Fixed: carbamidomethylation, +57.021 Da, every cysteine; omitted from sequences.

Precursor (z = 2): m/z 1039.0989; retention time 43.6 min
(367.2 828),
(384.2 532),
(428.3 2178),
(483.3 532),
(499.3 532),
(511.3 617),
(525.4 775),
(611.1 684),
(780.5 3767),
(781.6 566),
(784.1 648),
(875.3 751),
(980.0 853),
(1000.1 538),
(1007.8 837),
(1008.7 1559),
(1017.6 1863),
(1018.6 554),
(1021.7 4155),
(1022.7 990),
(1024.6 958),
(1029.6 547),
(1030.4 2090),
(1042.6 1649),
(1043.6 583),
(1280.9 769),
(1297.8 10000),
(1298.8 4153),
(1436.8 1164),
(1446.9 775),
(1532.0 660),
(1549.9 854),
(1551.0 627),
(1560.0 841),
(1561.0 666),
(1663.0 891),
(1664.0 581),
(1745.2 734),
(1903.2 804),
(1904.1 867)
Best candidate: AAGVVLLRPASPGTGVIAGGSAR 0.90
Elemental formula: C90H157N29O27
Backbone bonds with an ion: 7 of 22
Protein: Small ribosomal subunit protein uS5 (rpsE, U1ETP5)
Position in protein: 111-133
Taxon: Cutibacterium granulosum
Peak labels:
a6: 483.3
b6: 511.3
b8: 780.5
b8 M+1: 781.6
y17^2+: 784.1
b11-H2O: 1017.6
y12-H2O: 1024.6
parent-H2O^2+: 1030.4
y12: 1042.6
y12 M+1: 1043.6
y15: 1297.8
y15 M+1: 1298.8
y16-NH3: 1436.8
b16: 1446.9
a17: 1532.0
y17-NH3: 1549.9
y17-NH3 M+1: 1551.0
b17: 1560.0
b17 M+1: 1561.0
y18-NH3: 1663.0
y18-NH3 M+1: 1664.0
b20: 1745.2
b22: 1903.2
b22 M+1: 1904.1

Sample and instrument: Sample organism: Cutibacterium granulosum DSM 20700. Peptides were produced with trypsin as the protease. Run on Orbitrap Fusion Lumos, fragmented with CID. Fragments were measured at unit resolution, so match them within 0.5 m/z.